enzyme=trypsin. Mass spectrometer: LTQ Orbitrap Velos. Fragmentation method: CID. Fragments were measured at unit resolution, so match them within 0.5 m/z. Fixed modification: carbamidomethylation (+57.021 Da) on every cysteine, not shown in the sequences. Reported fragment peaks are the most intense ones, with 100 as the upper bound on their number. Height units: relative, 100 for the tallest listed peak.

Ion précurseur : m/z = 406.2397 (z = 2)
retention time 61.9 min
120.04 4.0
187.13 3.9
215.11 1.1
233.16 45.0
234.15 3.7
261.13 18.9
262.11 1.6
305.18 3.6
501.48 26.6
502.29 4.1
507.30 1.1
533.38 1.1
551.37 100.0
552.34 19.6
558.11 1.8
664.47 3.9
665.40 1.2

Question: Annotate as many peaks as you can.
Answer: {"y3": 305.18, "y5": 551.37, "y6": 664.47, "b2": 261.13, "b4": 507.30, "b6": 665.40, "a2": 233.16, "y5 iso1": 552.34}

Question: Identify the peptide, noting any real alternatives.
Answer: FIFVGTK
Est. probability: 99%

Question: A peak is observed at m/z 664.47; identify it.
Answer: The peak at m/z 664.47 is assigned to y6, which represents the last 6 residues (IFVGTK), charge 1+.

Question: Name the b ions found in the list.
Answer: b2, b4 and b6.